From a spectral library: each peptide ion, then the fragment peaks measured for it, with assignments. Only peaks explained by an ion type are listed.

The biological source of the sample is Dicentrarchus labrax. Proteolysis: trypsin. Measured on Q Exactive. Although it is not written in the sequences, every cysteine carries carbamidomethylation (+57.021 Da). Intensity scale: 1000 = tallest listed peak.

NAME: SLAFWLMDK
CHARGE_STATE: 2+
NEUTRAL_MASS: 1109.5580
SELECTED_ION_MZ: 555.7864
      m/z Abundance assignment
 173.1285      1000        a2
 201.1233       337        b2
  86.0970       201   imm L/I
 393.1796       147        y3
 405.1917       133  int(AFW)
 159.0916       130     imm W
 506.2642       117        y4
 692.3428       101        y5
 910.4473        99        y7
 272.1601        94        b3
 262.1397        91        y2
 120.0809        84     imm F
 334.1546        73   int(FW)
 839.4109        67        y6
 191.1177        56 int(AF-CO)
 147.1127        52        y1
 518.2761        48 int(LAFW)
 447.2389        41  int(FWL)
 129.1023        40    y1-H2O
 300.1703        39   int(WL)
 272.1755        33 int(WL-CO)
  84.0814        27 imm K-NH3
 219.1125        25   int(AF)
 130.0863        21    y1-NH3
 306.1598        16 int(FW-CO)
 546.2377        14 int(WLMD)
 254.1497        14    b3-H2O
 244.1293        12    y2-H2O
Conf.: 99%

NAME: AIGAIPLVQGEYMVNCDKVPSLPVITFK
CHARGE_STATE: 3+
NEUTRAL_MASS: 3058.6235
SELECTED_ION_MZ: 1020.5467
      m/z Abundance assignment
 313.1863      1000        b4
 242.1493       677        b3
1001.6008       611        y9
 704.4323       344        y6
 285.1915       326        a4
1317.6862       311     y23++
 211.1437       286   int(IP)
 310.2118       192  int(PLV)
 395.2280       158        y3
 398.2752       156        a5
 508.3122       120        y4
 438.2702        98 int(PLVQ)
 426.2699        97        b5
1100.6669        82       y10
 624.3342        80 int(PLVQGE)
1099.0548        67     y19++
 294.1808        64        y2
1212.6173        55     y21++
1716.9329        54       y15
1163.0828        54     y20++
1228.7672        52       y11
1154.5730        47 y20-NH3++
Conf.: 99%

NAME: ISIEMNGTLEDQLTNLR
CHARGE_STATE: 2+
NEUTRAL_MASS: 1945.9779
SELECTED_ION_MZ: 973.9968
      m/z Abundance assignment
1259.6578      1000       y11
1373.7025       954       y12
 988.5014       938        y8
1101.5905       848        y9
1504.7354       765       y13
 201.1231       733        b2
 744.4376       678        y6
 859.4639       563        y7
 243.1337       562   int(IE)
 173.1285       521        a2
 296.1965       474    b3-H2O
 503.2946       452        y4
 175.1191       423        y1
 330.1656       405  int(SIE)
1633.7864       380       y14
 616.3757       372        y5
1313.6150       312   b12-H2O
1203.6365       310 y10 isotope
 402.2458       310        y3
1356.6852       297   y12-NH3
1202.6370       262       y10
 288.2023       228        y2
 215.1384       214   int(TL)
 159.0768       202   int(GT)
 183.1132       192    b2-H2O
 727.4128       191    y6-NH3
1487.7129       176   y13-NH3
 443.2481       173        b4
Conf.: 99%

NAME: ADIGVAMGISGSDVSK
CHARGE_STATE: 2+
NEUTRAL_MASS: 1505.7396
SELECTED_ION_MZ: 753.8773
      m/z Abundance assignment
 849.4301      1000        y9
1051.5084       746       y11
 679.3253       667        y7
 980.4712       449       y10
 357.1765       434        b4
 592.2921       271        y6
 129.1025       225    y1-H2O
 456.2455       223        b5
 792.4106       221        y8
1207.6003       218       y13
 428.2501       206        a5
 228.1350       198  int(GVA)
 234.1453       188        y2
 286.1395       179  int(DIG)
 147.1127       151        y1
 270.1813       149  int(IGV)
 333.2133       148        y3
 157.0974       132   int(GV)
 171.1128       130   int(IG)
 448.2403       120        y4
 527.2803       120        b6
 130.0865        97    y1-NH3
 143.1178        85 int(IG-CO)
 201.1234        83   int(IS)
1150.5750        81       y12
Conf.: 99%